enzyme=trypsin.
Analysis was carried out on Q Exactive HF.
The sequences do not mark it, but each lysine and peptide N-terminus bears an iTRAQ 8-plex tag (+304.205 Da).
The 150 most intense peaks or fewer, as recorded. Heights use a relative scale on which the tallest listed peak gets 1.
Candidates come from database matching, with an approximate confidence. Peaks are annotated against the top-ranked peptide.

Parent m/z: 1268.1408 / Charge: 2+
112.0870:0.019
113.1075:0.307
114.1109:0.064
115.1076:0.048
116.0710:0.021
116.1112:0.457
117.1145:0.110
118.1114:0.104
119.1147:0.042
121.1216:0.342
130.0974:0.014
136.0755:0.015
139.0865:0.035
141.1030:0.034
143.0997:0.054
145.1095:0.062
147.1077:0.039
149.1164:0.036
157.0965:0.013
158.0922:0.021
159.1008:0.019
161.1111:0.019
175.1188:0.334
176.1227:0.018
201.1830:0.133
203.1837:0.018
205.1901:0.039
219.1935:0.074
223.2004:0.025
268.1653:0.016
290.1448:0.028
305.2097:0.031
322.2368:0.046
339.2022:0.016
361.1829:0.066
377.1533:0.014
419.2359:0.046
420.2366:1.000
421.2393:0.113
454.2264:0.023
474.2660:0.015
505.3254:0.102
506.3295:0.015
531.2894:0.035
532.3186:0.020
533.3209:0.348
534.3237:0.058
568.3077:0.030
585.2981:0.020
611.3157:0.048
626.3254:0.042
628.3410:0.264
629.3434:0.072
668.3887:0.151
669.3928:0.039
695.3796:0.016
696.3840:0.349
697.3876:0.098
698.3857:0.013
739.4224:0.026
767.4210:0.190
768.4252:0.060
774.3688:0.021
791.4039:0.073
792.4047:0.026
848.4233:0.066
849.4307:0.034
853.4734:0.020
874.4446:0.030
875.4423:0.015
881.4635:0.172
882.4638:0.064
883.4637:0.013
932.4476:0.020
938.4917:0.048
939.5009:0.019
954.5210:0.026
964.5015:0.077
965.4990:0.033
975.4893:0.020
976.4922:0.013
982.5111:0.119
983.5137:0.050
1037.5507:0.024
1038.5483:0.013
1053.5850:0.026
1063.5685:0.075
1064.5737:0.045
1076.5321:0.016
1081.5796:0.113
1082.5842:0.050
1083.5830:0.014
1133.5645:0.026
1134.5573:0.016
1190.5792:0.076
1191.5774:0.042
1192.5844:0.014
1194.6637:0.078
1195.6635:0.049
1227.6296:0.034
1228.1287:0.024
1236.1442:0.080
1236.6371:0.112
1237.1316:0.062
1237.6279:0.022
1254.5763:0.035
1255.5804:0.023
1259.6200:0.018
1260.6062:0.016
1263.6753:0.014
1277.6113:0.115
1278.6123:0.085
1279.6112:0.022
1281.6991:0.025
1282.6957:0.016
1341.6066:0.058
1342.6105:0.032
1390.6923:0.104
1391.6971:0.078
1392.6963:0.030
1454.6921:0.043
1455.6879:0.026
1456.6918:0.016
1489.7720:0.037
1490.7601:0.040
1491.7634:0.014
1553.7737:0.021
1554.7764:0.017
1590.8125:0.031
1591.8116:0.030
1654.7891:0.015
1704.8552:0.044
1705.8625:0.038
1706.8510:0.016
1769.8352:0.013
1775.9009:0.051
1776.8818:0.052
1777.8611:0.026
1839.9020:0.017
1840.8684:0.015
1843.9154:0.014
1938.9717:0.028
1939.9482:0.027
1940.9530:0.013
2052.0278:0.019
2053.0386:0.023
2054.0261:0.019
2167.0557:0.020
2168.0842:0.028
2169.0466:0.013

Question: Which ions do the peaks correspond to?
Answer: 175.1188 y1 | 290.1448 y2 | 361.1829 y3 | 474.2660 y4 | 531.2894 y5 | 628.3410 y6 | 791.4039 y7 | 1254.5763 y12 | 1341.6066 y13 | 1454.6921 y14 | 1553.7737 y15 | 1654.7891 y16 | 1839.9020 y18 | 420.2366 b1 | 533.3209 b2 | 696.3840 b3 | 767.4210 b4 | 881.4635 b5 | 982.5111 b6 | 1081.5796 b7 | 1194.6637 b8 | 1281.6991 b9 | 158.0922 y1-NH3 | 611.3157 y6-NH3 | 774.3688 y7-NH3 | 874.4446 y8-CH4SO | 975.4893 y9-CH4SO | 1076.5321 y10-CH4SO | 1190.5792 y12-CH4SO | 1277.6113 y13-CH4SO | 1390.6923 y14-CH4SO | 1590.8125 y16-CH4SO | 1704.8552 y17-CH4SO | 2052.0278 y20-CH4SO | 964.5015 b6-H2O | 1063.5685 b7-H2O | 1263.6753 b9-H2O | 505.3254 a2 | 668.3887 a3 | 739.4224 a4 | 853.4734 a5 | 954.5210 a6 | 1053.5850 a7 | 1236.1442 parent-CH4SO++ | 1259.6200 parent-NH3++ | 268.1653 PGI internal | 339.2022 PGIA internal | 454.2264 PGIAD internal | 112.0870 R-NH3 immonium | 136.0755 Y immonium | 305.2097 whole tag | 113.1075 tag reporter | 114.1109 tag reporter | 115.1076 tag reporter | 116.1112 tag reporter | 117.1145 tag reporter | 118.1114 tag reporter | 119.1147 tag reporter | 121.1216 tag reporter | 176.1227 y1 isotope | 421.2393 b1 isotope | 506.3295 a2 isotope | 534.3237 b2 isotope | 629.3434 y6 isotope | 669.3928 a3 isotope | 697.3876 b3 isotope | 698.3857 b3 2nd isotope | 768.4252 b4 isotope | 792.4047 y7 isotope | 875.4423 y8-CH4SO isotope | 882.4638 b5 isotope | 883.4637 b5 2nd isotope | 965.4990 b6-H2O isotope | 976.4922 y9-CH4SO isotope | 983.5137 b6 isotope | 1064.5737 b7-H2O isotope | 1082.5842 b7 isotope | 1083.5830 b7 2nd isotope | 1191.5774 y12-CH4SO isotope | 1192.5844 y12-CH4SO 2nd isotope | 1195.6635 b8 isotope | 1236.6371 parent-CH4SO++ isotope | 1237.1316 parent-CH4SO++ 2nd isotope | 1237.6279 parent-CH4SO++ 3rd isotope | 1255.5804 y12 isotope | 1278.6123 y13-CH4SO isotope | 1279.6112 y13-CH4SO 2nd isotope | 1282.6957 b9 isotope | 1342.6105 y13 isotope | 1391.6971 y14-CH4SO isotope | 1392.6963 y14-CH4SO 2nd isotope | 1455.6879 y14 isotope | 1456.6918 y14 2nd isotope | 1554.7764 y15 isotope | 1591.8116 y16-CH4SO isotope | 1705.8625 y17-CH4SO isotope | 2053.0386 y20-CH4SO isotope | 2054.0261 y20-CH4SO 2nd isotope

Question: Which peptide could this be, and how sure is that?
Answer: DLYANTVLSGGTTM[Oxidation]YPGIADR 99%